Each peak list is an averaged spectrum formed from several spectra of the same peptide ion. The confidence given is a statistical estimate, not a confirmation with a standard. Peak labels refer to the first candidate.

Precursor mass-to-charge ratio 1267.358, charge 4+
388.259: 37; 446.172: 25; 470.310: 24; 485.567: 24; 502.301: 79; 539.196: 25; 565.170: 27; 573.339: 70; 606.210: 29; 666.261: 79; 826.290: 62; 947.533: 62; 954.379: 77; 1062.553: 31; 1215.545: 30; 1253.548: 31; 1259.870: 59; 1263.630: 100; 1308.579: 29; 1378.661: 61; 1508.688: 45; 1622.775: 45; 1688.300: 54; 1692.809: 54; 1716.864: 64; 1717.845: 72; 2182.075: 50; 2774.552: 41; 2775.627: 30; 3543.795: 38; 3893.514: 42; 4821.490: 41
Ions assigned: 388.259 = y3, 446.172 = internal-GC(+57.02)EV, 502.301 = y4, 573.339 = y5, 666.261 = b6, 826.290 = b7, 947.533 = y8, 954.379 = b8, 1062.553 = y9, 1263.630 = y11, 1308.579 = b12, 1378.661 = y12, 1508.688 = b14, 1692.809 = b16, 1716.864 = y15, 1717.845 = y15+i
Best candidate: GYGC(+57.02)EVC(+57.02)KPTVGSLLASC(+57.02)WNEYILKPEHTPLQDSNDNFLANIQK (fairly high)
Elemental formula: C222H341N59O71S3; Calculated monoisotopic mass: 5065.4049 Da; Backbone bonds with an ion: 14 of 43; Organism: Escherichia coli; Stretches of unproven order: G1-V6, P9-G12, S13-L14, L15-A16, S17-T29, P30-Q32, S34-N35, N37-L39, I42-K44

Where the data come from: The sample was taken from Escherichia coli. Ion dissociation was performed by HCD.